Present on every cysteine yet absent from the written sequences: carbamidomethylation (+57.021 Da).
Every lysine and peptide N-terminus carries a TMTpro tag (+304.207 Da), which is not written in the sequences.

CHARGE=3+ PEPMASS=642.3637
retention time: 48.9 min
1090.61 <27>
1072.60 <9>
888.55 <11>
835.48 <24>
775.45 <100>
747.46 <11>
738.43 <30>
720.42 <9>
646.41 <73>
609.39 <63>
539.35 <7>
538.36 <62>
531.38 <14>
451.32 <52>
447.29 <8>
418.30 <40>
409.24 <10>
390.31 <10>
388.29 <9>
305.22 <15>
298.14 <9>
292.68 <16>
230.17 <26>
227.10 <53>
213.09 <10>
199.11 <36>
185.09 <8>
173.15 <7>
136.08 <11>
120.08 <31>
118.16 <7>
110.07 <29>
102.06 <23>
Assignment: LLDELSDPEASK
Reliability: 99%
Theoretical neutral mass: 1924.0650 Da
Error: +2.2 ppm
Share of listed intensity explained: 82%
Cleavages seen: 10 of 11
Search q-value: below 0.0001
Protein: DmX-like protein 2 (Dmxl2, Q8BPN8)
Residues: 801-812
Organism: Mus musculus
Order not fixed by the main ion series: S6-D7
Labelled peaks:
  775.45 b4
  646.41 b3
  609.39 y3
  538.36 y2
  227.10 int(PE)
  451.32 y1
  418.30 b1
  199.11 int(PE-28)
  738.43 y4
  1090.61 b7
  835.48 y5
  102.06 immonium E
  305.22 tag ion
  531.38 b2
  747.46 a4
  888.55 b5
  390.31 a1
  213.09 int(DP)
  409.24 y5-18^2+
  298.14 int(PEA)
  1072.60 b7-18
  720.42 y4-18
  185.09 int(DP-28)

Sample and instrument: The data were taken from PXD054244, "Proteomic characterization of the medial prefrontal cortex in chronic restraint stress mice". Taxon: Mus musculus. Proteins were proteolysed with trypsin. Spectra were acquired on Orbitrap Fusion Lumos.